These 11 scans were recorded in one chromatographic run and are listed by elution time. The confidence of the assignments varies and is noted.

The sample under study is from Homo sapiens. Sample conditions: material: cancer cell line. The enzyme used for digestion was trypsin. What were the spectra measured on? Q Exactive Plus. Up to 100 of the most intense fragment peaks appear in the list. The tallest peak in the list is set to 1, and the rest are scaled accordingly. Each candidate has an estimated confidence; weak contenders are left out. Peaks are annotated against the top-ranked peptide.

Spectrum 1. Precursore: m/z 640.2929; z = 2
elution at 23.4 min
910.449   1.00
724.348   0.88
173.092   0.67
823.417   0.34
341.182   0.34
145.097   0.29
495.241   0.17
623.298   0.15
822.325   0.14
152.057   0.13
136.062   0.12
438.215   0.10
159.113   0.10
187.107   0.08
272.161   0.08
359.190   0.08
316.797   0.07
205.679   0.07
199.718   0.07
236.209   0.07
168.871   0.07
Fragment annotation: 910.45 y9-98, 724.35 y7-98, 173.09 b2, 823.42 y8-98, 341.18 b4-18, 145.10 a2, 495.24 y5-98, 623.30 y6-98, 822.33 y7, 438.22 y4-98, 159.11 internal VS-28, 187.11 internal VS, 272.16 b3, 359.19 b4
Best hit: TAVSVTQGGHS[Phospho]R
Conf.: confident
Alternatives: none
Taxon: Homo sapiens
Order not fixed by the main ion series: T1-A2, T6-R12

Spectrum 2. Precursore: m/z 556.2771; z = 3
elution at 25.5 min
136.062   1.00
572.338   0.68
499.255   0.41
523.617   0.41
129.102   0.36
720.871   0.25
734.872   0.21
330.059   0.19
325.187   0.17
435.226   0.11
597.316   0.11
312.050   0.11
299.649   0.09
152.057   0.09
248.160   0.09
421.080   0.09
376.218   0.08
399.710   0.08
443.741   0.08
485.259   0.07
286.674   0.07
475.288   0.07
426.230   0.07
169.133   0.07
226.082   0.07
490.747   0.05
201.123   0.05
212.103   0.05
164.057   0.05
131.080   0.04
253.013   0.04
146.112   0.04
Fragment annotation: 572.34 y5, 499.26 b9-98^2+, 523.62 precursor-98^3+, 129.10 y1-18, 720.87 y13-98^2+, 325.19 internal QPV, 435.23 b8-98^2+, 597.32 b11-98^2+, 299.65 b5-98^2+, 248.16 y2, 376.22 y3, 399.71 b7-98^2+, 286.67 y5^2+, 475.29 y4, 426.23 internal PVQT, 201.12 internal LS
Best hit: KS[Phospho]REDLSAQPVQTK
Conf.: likely
Alternatives: KSREDLS[Phospho]AQPVQTK, unlikely
The site of the modification is ambiguous.
Taxon: Homo sapiens

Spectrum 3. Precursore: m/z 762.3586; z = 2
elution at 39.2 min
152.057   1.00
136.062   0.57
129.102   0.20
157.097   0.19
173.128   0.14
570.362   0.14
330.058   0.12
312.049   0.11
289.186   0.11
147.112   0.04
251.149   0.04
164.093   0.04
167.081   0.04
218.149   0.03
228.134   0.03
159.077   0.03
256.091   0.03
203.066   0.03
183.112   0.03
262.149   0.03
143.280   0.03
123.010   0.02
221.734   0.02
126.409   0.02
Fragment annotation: 129.10 a2, 157.10 b2, 570.36 y6, 289.19 y3, 147.11 y1, 218.15 y2, 228.13 b3
Best hit: GVASDSGGGVS[Phospho]PALAAK
Conf.: likely
Alternatives: GVASDS[Phospho]GGGVSPALAAK, unlikely
The site of the modification is ambiguous.
Taxon: Homo sapiens

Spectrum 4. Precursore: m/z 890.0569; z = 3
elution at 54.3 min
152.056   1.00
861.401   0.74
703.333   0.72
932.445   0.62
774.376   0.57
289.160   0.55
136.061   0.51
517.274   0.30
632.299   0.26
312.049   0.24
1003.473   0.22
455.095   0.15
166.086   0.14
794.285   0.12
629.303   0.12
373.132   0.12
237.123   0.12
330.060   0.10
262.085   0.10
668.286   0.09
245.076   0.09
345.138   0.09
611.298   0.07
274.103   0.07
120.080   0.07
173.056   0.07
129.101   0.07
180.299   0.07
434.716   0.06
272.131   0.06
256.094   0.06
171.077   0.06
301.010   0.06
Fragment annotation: 861.40 y8, 703.33 y6, 932.45 y9, 774.38 y7, 289.16 y2, 517.27 y4, 632.30 y5, 1003.47 y10, 373.13 internal AGDE, 262.09 b2, 245.08 internal DE, 345.14 internal SAAD, 173.06 internal GD, 272.13 y2-17
Best hit: C[Carbamidomethyl]TPGTGLGTS[Phospho]PALAGDEAASAADLDNR
Conf.: possible
Alternatives: C[Carbamidomethyl]TPGT[Phospho]GLGTSPALAGDEAASAADLDNR, unlikely; C[Carbamidomethyl]TPGTGLGT[Phospho]SPALAGDEAASAADLDNR, unlikely; C[Carbamidomethyl]T[Phospho]PGTGLGTSPALAGDEAASAADLDNR, unlikely
The site of the modification is ambiguous.
Taxon: Homo sapiens

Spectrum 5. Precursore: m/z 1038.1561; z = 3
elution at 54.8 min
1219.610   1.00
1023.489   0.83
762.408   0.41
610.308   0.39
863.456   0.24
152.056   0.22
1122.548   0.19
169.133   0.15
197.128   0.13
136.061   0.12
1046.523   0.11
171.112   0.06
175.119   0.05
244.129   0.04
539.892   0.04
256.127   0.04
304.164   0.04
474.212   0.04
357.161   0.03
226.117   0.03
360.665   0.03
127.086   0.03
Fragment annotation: 1219.61 y10, 1023.49 y8, 762.41 y6, 610.31 y10^2+, 863.46 y7, 1122.55 y9, 169.13 internal PV-28, 197.13 internal PV, 175.12 y1, 244.13 b3, 256.13 internal GPT, 304.16 y2, 357.16 internal PVC[Carbamidomethyl], 226.12 b3-18
Best hit: VSGTLDT[Phospho]PEKTVDSQGPTPVC[Carbamidomethyl]TPTFLER
Conf.: possible
Alternatives: VSGTLDTPEKTVDS[Phospho]QGPTPVC[Carbamidomethyl]TPTFLER, unlikely; VSGTLDTPEKTVDSQGPT[Phospho]PVC[Carbamidomethyl]TPTFLER, unlikely; VSGTLDTPEKT[Phospho]VDSQGPTPVC[Carbamidomethyl]TPTFLER, unlikely
The site of the modification is ambiguous.

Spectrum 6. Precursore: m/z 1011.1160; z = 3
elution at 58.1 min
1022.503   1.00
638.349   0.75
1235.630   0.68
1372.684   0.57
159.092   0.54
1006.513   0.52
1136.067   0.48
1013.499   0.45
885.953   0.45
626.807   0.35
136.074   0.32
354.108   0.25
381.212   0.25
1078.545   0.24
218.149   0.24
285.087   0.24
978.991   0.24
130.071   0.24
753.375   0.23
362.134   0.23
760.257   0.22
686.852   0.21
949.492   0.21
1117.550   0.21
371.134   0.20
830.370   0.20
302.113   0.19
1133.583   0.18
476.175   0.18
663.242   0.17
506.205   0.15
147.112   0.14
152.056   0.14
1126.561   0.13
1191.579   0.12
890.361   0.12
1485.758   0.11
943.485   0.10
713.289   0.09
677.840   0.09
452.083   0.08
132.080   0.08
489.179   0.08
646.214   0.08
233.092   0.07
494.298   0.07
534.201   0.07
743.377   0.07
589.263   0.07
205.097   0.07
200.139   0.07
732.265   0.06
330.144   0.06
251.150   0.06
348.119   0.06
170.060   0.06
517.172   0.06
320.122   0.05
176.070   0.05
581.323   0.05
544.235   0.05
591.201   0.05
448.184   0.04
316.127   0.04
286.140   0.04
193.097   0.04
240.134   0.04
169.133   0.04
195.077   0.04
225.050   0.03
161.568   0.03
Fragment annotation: 1022.50 y20^2+, 638.35 y6, 1235.63 y12, 1372.68 y13, 159.09 Imm-W, 1006.51 y10, 1136.07 y22^2+, 1013.50 y20-18^2+, 885.95 y17^2+, 136.07 Imm-Y, 381.21 y3, 218.15 y2, 978.99 y19^2+, 753.38 y7, 686.85 y13^2+, 949.49 y9, 1117.55 y11-17, 371.13 b3-98, 302.11 b2, 663.24 b5-98, 147.11 y1, 1191.58 y23-18^2+, 890.36 b7-98, 1485.76 y14, 943.49 y18^2+, 677.84 y13-18^2+, 494.30 y4, 534.20 b4-98, 743.38 y14^2+, 200.14 y2-18, 251.15 internal LH, 581.32 y5, 286.14 internal GEV
Best hit: WDS[Phospho]YENLSADGEVLHTQGPVDGSLYAK
Conf.: confident
Alternatives: none
Taxon: Homo sapiens
Order not fixed by the main ion series: W1-D2, S3-E5, N6-L7, G11-V13, T16-Q17, P19-V20

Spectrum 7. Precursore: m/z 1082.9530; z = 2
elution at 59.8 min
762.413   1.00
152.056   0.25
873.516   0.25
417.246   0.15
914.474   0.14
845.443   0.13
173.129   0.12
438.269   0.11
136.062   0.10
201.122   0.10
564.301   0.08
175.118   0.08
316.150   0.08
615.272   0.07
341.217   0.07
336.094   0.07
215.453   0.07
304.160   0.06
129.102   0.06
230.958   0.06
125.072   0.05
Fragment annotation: 762.41 y6, 417.25 y3, 845.44 y7-98, 173.13 a2, 201.12 b2, 175.12 y1, 316.15 b3, 336.09 internal GPT[Phospho], 304.16 y2
Best hit: TVDSQGPT[Phospho]PVC[Carbamidomethyl]T[Phospho]PTFLER
Conf.: possible
Alternatives: TVDS[Phospho]QGPTPVC[Carbamidomethyl]T[Phospho]PTFLER, unlikely; TVDS[Phospho]QGPT[Phospho]PVC[Carbamidomethyl]TPTFLER, unlikely
The site of the modification is ambiguous.
Taxon: Homo sapiens

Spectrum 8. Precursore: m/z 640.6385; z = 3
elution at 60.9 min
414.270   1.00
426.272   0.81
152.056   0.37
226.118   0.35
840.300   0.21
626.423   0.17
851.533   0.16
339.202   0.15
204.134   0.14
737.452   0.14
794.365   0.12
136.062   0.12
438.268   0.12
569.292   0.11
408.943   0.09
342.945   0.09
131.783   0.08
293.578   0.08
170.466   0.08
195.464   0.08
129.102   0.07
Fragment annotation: 414.27 y4, 426.27 y8^2+, 226.12 internal PQ, 626.42 y6, 851.53 y8, 339.20 internal IPQ, 204.13 y2, 737.45 y7-17, 438.27 internal PQLV, 129.10 y1-18
Best hit: ATNES[Phospho]EDEIPQLVPIGK
Conf.: possible
Alternatives: AT[Phospho]NESEDEIPQLVPIGK, unlikely
The site of the modification is ambiguous.
Taxon: Homo sapiens

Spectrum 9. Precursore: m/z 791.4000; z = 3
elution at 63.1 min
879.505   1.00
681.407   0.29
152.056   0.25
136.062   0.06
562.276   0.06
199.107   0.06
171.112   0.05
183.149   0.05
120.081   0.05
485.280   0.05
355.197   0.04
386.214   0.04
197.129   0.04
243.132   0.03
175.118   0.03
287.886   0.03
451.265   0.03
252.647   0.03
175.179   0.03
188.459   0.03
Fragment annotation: 879.51 y9, 681.41 y7, 199.11 internal PT, 171.11 internal PT-28, 485.28 y5, 386.21 y4, 197.13 internal PV, 175.12 y1
Best hit: ASLDSAGGSGSS[Phospho]PILLPTPVVGGPR
Conf.: unlikely
Alternatives: ASLDSAGGSGS[Phospho]SPILLPTPVVGGPR, unlikely; ASLDS[Phospho]AGGSGSSPILLPTPVVGGPR, unlikely; ASLDSAGGS[Phospho]GSSPILLPTPVVGGPR, unlikely
The site of the modification is ambiguous.

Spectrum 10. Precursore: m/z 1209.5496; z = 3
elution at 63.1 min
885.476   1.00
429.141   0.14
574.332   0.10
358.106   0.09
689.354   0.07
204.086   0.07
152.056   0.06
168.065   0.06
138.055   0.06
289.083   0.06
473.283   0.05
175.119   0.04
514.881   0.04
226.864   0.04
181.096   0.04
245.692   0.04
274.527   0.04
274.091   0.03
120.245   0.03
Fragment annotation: 885.48 y9, 429.14 b4-18, 574.33 y6, 358.11 b3-18, 689.35 y7, 289.08 b2, 473.28 y5, 175.12 y1
Best hit: [Acetyl]-MDSAGQDINLNS[Phospho]PNKGLLSDSM[Oxidation]TDVPVDTGVAAR
Conf.: unlikely
Alternatives: [Acetyl]-MDS[Phospho]AGQDINLNSPNKGLLSDSM[Oxidation]TDVPVDTGVAAR, unlikely; [Acetyl]-MDSAGQDINLNSPNKGLLS[Phospho]DSM[Oxidation]TDVPVDTGVAAR, unlikely; [Acetyl]-MDSAGQDINLNSPNKGLLSDS[Phospho]M[Oxidation]TDVPVDTGVAAR, unlikely
The site of the modification is ambiguous.

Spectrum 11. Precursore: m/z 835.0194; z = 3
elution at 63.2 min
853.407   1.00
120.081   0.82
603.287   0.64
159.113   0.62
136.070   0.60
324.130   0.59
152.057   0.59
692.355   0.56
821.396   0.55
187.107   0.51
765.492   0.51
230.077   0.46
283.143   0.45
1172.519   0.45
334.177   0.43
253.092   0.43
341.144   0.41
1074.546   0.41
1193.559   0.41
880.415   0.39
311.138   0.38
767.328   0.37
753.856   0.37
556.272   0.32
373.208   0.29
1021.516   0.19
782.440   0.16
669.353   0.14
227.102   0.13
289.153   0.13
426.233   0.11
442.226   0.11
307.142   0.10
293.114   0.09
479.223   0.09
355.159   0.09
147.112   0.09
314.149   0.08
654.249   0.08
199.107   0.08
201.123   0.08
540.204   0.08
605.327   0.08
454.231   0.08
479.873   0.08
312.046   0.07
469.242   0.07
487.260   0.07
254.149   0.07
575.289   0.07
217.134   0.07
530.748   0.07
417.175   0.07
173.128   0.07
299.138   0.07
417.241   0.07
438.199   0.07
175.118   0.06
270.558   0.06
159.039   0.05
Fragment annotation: 120.08 Imm-F, 603.29 b6-98, 324.13 b3, 692.36 y6, 821.40 y7, 253.09 b2, 1193.56 y11, 753.86 y14-98^2+, 1021.52 y9, 605.33 y5, 417.18 internal PFGD, 417.24 y3, 175.12 y1
Best hit: DHAPS[Phospho]IPTS[Phospho]PFGDSLESSTELR
Conf.: probable
Alternatives: none
Taxon: Homo sapiens
Order not fixed by the main ion series: D1-H2, P4-F11, G12-D13, S14-L15, S18-T19, E20-L21